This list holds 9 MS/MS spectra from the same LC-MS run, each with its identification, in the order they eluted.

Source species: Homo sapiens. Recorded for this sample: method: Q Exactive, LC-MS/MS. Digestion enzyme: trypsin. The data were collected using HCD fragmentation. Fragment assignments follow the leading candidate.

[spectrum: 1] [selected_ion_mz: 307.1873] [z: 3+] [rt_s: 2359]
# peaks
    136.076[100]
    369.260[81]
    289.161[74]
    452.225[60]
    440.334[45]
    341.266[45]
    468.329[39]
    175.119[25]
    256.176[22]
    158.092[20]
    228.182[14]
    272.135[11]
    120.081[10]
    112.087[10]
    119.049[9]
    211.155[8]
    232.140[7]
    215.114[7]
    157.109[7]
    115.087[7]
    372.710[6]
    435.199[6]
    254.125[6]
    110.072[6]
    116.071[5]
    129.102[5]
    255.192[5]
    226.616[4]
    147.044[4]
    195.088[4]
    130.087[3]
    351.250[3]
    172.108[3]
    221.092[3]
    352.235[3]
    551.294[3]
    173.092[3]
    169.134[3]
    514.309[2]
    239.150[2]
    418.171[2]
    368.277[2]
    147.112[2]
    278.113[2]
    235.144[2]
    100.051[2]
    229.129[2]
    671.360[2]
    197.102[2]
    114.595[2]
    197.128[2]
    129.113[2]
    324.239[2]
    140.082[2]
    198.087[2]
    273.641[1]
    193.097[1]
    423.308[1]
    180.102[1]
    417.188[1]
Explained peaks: 175.119 -> y1 +R; 232.140 -> y2 +G; 289.161 -> y3 +G; 452.225 -> y4 +Y; 226.616 -> y4²⁺; 551.294 -> y5 +V; 256.176 -> b2 +RV; 369.260 -> b3 +L; 468.329 -> b4 +V; 157.109 -> y1-H2O; 158.092 -> y1-NH3; 215.114 -> y2-NH3; 272.135 -> y3-NH3; 435.199 -> y4-NH3; 239.150 -> b2-NH3; 120.081 -> b2-NH3²⁺; 351.250 -> b3-H2O; 352.235 -> b3-NH3; 129.113 -> a1; 228.182 -> a2; 341.266 -> a3; 440.334 -> a4; 193.097 -> internal YG-CO; 221.092 -> internal YG; 278.113 -> internal YGG; 112.087 -> immonium R-NH3; 136.076 -> immonium Y
Top candidate: RVLVYGGR (confident, 99%)
Calculated monoisotopic mass: 918.5399 Da; Bonds covered: 6 of 7; Organism: Homo sapiens

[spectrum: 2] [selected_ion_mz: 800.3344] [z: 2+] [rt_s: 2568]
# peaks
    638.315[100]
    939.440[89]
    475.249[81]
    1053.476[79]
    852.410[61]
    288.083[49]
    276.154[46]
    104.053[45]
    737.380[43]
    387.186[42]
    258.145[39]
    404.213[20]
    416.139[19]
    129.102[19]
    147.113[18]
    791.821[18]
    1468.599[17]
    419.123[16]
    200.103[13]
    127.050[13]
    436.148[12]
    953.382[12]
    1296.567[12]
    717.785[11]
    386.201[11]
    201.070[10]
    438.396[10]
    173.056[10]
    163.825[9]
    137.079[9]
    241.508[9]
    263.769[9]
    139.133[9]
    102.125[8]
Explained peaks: 147.113 -> y1 +K; 276.154 -> y2 +E; 404.213 -> y3 +Q; 475.249 -> y4 +A; 638.315 -> y5 +Y; 737.380 -> y6 +V; 852.410 -> y7 +D; 939.440 -> y8 +S; 1053.476 -> y9 +N; 1296.567 -> y11 +DQ; 419.123 -> b4; 129.102 -> y1-H2O; 258.145 -> y2-H2O; 386.201 -> y3-H2O; 387.186 -> y3-NH3; 791.821 -> precursor-NH3²⁺; 173.056 -> internal N(+0.98)G; 200.103 -> internal AQ; 288.083 -> internal N(+0.98)GD; 416.139 -> internal N(+0.98)GDQ; 104.053 -> immonium M
Top candidate: MN(+0.98)GDQNSDVYAQEK (confident, 99%)
Calculated monoisotopic mass: 1598.6519 Da; Bonds covered: 11 of 13; Organism: Homo sapiens

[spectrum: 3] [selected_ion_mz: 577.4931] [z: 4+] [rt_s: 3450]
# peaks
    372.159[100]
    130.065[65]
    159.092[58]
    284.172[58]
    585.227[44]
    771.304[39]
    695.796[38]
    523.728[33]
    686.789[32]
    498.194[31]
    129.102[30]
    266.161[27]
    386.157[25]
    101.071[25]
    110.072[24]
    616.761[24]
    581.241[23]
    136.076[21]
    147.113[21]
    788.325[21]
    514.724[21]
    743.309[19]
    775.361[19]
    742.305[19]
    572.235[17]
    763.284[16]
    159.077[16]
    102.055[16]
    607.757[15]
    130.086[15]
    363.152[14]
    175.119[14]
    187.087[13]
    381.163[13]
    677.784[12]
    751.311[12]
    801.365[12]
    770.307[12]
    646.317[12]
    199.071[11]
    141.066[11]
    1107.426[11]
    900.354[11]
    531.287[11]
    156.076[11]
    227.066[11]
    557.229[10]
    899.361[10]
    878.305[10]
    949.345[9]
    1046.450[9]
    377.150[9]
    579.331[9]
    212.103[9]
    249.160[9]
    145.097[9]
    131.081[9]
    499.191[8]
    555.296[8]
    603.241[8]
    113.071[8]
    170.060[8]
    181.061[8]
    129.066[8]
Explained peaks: 147.113 -> y1 +K; 284.172 -> y2 +H; 555.296 -> y4 +RD; 801.365 -> y6 +MD; 1046.450 -> y9 +GGM; 523.728 -> y9²⁺; 581.241 -> y10²⁺ +D; 616.761 -> y11²⁺ +A; 695.796 -> y13²⁺ +GT; 603.241 -> b5; 129.102 -> y1-H2O; 130.086 -> y1-NH3; 266.161 -> y2-H2O; 514.724 -> y9-H2O²⁺; 572.235 -> y10-H2O²⁺; 607.757 -> y11-H2O²⁺; 686.789 -> y13-H2O²⁺; 751.311 -> y14-NH3²⁺; 227.066 -> b2-H2O; 498.194 -> b4-H2O; 585.227 -> b5-H2O; 771.304 -> b6-H2O; 386.157 -> b6-H2O²⁺; 899.361 -> b7-H2O; 900.354 -> b7-NH3; 102.055 -> a1; 131.081 -> internal GT-CO; 141.066 -> internal GT-H2O; 159.077 -> internal GT; 101.071 -> immonium Q; 110.072 -> immonium H; 159.092 -> immonium W
Top candidate: EDDRSWQGTADGGMMDRDHK (fairly confident, 90%)
Calculated monoisotopic mass: 2305.9440 Da; Bonds covered: 9 of 19; Organism: Homo sapiens

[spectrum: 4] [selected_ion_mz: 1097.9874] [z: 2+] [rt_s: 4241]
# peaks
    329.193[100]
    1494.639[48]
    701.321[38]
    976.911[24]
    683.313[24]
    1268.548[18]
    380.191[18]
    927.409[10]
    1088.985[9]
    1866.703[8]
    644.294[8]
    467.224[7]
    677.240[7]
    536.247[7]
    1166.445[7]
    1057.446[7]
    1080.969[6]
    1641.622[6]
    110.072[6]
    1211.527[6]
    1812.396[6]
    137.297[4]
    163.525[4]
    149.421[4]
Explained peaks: 329.193 -> y3 +GPR; 644.294 -> y6 +EAN(+0.98); 1057.446 -> y11; 1211.527 -> y13 +PG; 1268.548 -> y14 +G; 1494.639 -> y16 +PE; 976.911 -> y20²⁺; 380.191 -> b3 +LEH; 467.224 -> b4 +S; 701.321 -> b6 +SF; 927.409 -> b8 +PE; 536.247 -> b5-H2O; 683.313 -> b6-H2O; 1088.985 -> precursor-H2O²⁺; 110.072 -> immonium H
Top candidate: LEHSSFPEGPGPGSGDEAN(+0.98)GPR (fairly confident, 90%)
Calculated monoisotopic mass: 2193.9563 Da; Bonds covered: 9 of 21; Organism: Homo sapiens

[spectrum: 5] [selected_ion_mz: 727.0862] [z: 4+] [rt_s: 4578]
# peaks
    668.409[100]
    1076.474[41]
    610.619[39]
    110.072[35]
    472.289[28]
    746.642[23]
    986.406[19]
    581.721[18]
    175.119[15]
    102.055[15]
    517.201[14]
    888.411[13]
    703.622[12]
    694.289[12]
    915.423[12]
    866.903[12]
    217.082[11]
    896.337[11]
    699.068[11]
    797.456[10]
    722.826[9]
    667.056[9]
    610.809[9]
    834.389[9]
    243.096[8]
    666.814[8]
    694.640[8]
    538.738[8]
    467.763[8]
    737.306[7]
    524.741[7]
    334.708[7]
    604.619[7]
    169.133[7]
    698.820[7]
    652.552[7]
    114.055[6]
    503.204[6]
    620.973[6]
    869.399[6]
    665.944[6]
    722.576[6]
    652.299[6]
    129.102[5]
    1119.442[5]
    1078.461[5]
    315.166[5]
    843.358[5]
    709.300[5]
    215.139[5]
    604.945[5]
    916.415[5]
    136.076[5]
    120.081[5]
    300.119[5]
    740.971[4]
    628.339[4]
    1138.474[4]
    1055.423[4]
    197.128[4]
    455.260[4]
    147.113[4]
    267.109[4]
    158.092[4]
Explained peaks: 175.119 -> y1 +R; 472.289 -> y4 +PSL; 668.409 -> y6 +PV; 334.708 -> y6²⁺; 797.456 -> y7 +E; 467.763 -> y8²⁺ +H; 610.809 -> y12²⁺; 866.903 -> y17²⁺; 915.423 -> y18²⁺ +P; 610.619 -> y18³⁺; 869.399 -> y25³⁺; 888.411 -> y26³⁺ +G; 698.820 -> y27⁴⁺ +E; 114.055 -> b1 +(+42.01)-A; 243.096 -> b2 +E; 300.119 -> b3 +G; 1076.474 -> b10; 538.738 -> b10²⁺; 843.358 -> b16²⁺; 986.406 -> b20²⁺; 703.622 -> b21³⁺ +H; 1119.442 -> b22²⁺ +E; 746.642 -> b22³⁺; 158.092 -> y1-NH3; 455.260 -> y4-NH3; 722.576 -> precursor-H2O⁴⁺; 722.826 -> precursor-NH3⁴⁺; 169.133 -> internal PV-CO; 197.128 -> internal PV; 267.109 -> internal HE; 102.055 -> immonium E; 110.072 -> immonium H; 699.068 -> y27⁴⁺ M+1
Top candidate: (+42.01)-AEGPEEARGHPPGQDDGGGDHEPVPSLR (fairly confident, 90%)
Calculated monoisotopic mass: 2904.3023 Da; Bonds covered: 11 of 27; Organism: Homo sapiens

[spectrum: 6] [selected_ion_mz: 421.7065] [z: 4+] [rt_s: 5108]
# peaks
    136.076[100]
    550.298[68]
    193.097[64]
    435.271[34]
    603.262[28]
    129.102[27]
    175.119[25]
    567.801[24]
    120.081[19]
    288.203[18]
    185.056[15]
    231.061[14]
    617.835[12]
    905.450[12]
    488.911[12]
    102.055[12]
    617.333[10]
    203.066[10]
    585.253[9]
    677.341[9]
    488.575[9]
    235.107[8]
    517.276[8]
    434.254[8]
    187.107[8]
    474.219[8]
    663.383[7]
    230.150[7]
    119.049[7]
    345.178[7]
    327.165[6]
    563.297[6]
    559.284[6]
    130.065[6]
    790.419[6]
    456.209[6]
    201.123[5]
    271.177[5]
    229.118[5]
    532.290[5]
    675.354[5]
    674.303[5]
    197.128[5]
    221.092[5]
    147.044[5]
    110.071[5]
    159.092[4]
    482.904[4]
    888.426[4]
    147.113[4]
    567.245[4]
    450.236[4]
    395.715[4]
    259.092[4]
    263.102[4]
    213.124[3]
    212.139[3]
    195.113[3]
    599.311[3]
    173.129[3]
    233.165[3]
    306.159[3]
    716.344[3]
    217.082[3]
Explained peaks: 147.113 -> y1 +K; 434.254 -> y3 +MR; 563.297 -> y4 +E; 677.341 -> y5 +N; 790.419 -> y6 +I; 395.715 -> y6²⁺; 905.450 -> y7 +D; 517.276 -> y8²⁺ +K; 567.801 -> y9²⁺ +T; 617.333 -> y10²⁺ +V; 450.236 -> y11³⁺ +D; 488.575 -> y12³⁺ +D; 221.092 -> b2 +GY; 129.102 -> y1-H2O; 888.426 -> y7-NH3; 559.284 -> y9-NH3²⁺; 193.097 -> a2; 327.165 -> internal TKD-H2O; 345.178 -> internal TKD; 102.055 -> immonium E; 136.076 -> immonium Y; 488.911 -> y12³⁺ M+1; 617.835 -> y10²⁺ M+1
Top candidate: GYDDVTKDINEMRK (confident, 99%)
Calculated monoisotopic mass: 1682.7934 Da; Bonds covered: 11 of 13; Organism: Homo sapiens

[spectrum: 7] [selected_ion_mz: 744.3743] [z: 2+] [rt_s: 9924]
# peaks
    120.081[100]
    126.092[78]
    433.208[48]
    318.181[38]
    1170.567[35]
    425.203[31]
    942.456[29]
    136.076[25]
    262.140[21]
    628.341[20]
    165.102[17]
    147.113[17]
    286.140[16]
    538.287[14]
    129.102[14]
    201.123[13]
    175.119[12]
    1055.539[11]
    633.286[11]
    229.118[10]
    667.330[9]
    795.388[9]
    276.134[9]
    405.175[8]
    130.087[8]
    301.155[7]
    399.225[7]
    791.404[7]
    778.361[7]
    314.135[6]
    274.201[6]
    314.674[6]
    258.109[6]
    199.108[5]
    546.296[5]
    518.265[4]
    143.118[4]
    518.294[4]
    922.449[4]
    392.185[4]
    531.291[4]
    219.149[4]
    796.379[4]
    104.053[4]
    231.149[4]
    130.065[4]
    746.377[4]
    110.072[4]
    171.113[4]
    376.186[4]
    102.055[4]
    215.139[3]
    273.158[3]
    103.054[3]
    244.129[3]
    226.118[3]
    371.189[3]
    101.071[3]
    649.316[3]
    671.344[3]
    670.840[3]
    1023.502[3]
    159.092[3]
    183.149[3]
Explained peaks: 147.113 -> y1 +K; 262.140 -> y2 +D; 425.203 -> y3 +Y; 538.287 -> y4 +I; 667.330 -> y5 +E; 795.388 -> y6 +Q; 942.456 -> y7 +F; 1055.539 -> y8 +I; 1170.567 -> y9 +D; 318.181 -> b2 +(+42.01)-FK; 433.208 -> b3 +D; 546.296 -> b4 +I; 129.102 -> y1-H2O; 130.087 -> y1-NH3; 244.129 -> y2-H2O; 649.316 -> y5-H2O; 778.361 -> y6-NH3; 301.155 -> b2-NH3; 518.294 -> a4; 201.123 -> internal DI-CO; 229.118 -> internal DI; 258.109 -> internal QE; 276.134 -> internal FQ; 376.186 -> internal DIF; 392.185 -> internal IYD; 405.175 -> internal FQE; 101.071 -> immonium Q; 102.055 -> immonium E; 120.081 -> immonium F; 136.076 -> immonium Y
Top candidate: (+42.01)-FKDIFQEIYDK (fairly confident, 90%) or FK(+42.01)DIFQEIYDK (doubtful, 10%)
Same sequence; the site is what is uncertain.
Calculated monoisotopic mass: 1486.7344 Da; Bonds covered: 9 of 10; Organism: Homo sapiens

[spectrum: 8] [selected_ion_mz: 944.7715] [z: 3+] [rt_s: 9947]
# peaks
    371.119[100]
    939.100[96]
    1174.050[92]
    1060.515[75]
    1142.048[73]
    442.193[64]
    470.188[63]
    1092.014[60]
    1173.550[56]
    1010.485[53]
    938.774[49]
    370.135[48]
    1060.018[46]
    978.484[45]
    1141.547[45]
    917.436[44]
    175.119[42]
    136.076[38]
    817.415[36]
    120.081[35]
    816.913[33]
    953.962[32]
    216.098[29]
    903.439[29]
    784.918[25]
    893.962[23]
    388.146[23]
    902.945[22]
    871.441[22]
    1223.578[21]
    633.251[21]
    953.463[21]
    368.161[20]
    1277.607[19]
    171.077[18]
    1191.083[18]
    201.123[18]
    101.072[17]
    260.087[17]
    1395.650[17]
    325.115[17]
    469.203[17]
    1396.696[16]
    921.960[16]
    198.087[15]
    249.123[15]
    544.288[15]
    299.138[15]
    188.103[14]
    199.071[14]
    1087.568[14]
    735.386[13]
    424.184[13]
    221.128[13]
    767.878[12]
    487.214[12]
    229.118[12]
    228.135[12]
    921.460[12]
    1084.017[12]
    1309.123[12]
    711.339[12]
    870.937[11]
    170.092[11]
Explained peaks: 175.119 -> y1 +R; 1087.568 -> y8; 544.288 -> y8²⁺; 816.913 -> y13²⁺; 902.945 -> y15²⁺ +GD; 953.463 -> y16²⁺ +T; 1010.485 -> y17²⁺ +N; 1092.014 -> y18²⁺ +Y; 1173.550 -> y19²⁺ +Y; 216.098 -> b2 +QS; 388.146 -> b4 +GD; 487.214 -> b5 +V; 784.918 -> y13-CH4SO²⁺; 870.937 -> y15-CH4SO²⁺; 921.460 -> y16-CH4SO²⁺; 978.484 -> y17-CH4SO²⁺; 1060.018 -> y18-CH4SO²⁺; 1141.547 -> y19-CH4SO²⁺; 198.087 -> b2-H2O; 199.071 -> b2-NH3; 370.135 -> b4-H2O; 371.119 -> b4-NH3; 469.203 -> b5-H2O; 470.188 -> b5-NH3; 633.251 -> b6-NH3; 101.072 -> a1; 188.103 -> a2; 938.774 -> precursor-H2O³⁺; 939.100 -> precursor-NH3³⁺; 260.087 -> internal SGD; 120.081 -> immonium F; 136.076 -> immonium Y; 817.415 -> y13²⁺ M+1; 871.441 -> y15-CH4SO²⁺ M+1; 903.439 -> y15²⁺ M+1; 921.960 -> y16-CH4SO²⁺ M+1; 953.962 -> y16²⁺ M+1; 1060.515 -> y18-CH4SO²⁺ M+1; 1142.048 -> y19-CH4SO²⁺ M+1; 1174.050 -> y19²⁺ M+1
Top candidate: QSGDVYYNTGDVLAM(+15.99)DREGFLYFR (fairly confident, 90%)
Calculated monoisotopic mass: 2831.2861 Da; Bonds covered: 10 of 23; Organism: Homo sapiens

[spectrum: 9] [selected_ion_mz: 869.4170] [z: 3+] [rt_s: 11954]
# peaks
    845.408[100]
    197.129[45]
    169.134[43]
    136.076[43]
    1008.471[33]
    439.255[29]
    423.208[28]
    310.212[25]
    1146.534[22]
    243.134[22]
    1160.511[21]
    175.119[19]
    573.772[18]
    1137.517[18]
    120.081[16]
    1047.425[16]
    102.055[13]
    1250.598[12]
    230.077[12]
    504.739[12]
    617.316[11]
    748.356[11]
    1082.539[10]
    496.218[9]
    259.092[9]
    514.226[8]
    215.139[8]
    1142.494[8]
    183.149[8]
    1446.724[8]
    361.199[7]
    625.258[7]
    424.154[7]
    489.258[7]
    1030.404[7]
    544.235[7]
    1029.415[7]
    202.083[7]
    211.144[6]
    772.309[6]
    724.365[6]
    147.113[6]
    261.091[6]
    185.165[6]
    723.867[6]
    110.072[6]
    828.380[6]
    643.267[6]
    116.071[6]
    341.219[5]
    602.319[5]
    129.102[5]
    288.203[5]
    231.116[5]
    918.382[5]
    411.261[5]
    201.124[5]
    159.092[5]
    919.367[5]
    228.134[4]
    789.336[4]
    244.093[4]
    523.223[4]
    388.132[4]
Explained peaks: 175.119 -> y1 +R; 361.199 -> y2 +W; 489.258 -> y3 +Q; 617.316 -> y4 +Q; 748.356 -> y5 +M; 845.408 -> y6 +P; 423.208 -> y6²⁺; 1008.471 -> y7 +Y; 504.739 -> y7²⁺; 1137.517 -> y8 +E; 1250.598 -> y9 +L; 1446.724 -> y11 +PV; 723.867 -> y11²⁺; 789.336 -> b7; 918.382 -> b8 +E; 1047.425 -> b9 +E; 1160.511 -> b10 +I; 828.380 -> y6-NH3; 514.226 -> b5-NH3; 643.267 -> b6-NH3; 772.309 -> b7-NH3; 1029.415 -> b9-H2O; 1030.404 -> b9-NH3; 1142.494 -> b10-H2O; 169.134 -> internal PV-CO; 183.149 -> internal IP-CO; 197.129 -> internal PV; 211.144 -> internal IP; 215.139 -> internal EI-CO; 243.134 -> internal EI; 259.092 -> internal EE; 310.212 -> internal IPV; 388.132 -> internal EEE; 439.255 -> internal EIPV; 602.319 -> internal PVLEY; 102.055 -> immonium E; 120.081 -> immonium F; 136.076 -> immonium Y; 159.092 -> immonium W; 724.365 -> y11²⁺ M+1
Top candidate: QFGPTEEEEIPVLEYPMQQWR (confident, 99%)
Calculated monoisotopic mass: 2605.2159 Da; Bonds covered: 13 of 20; Organism: Homo sapiens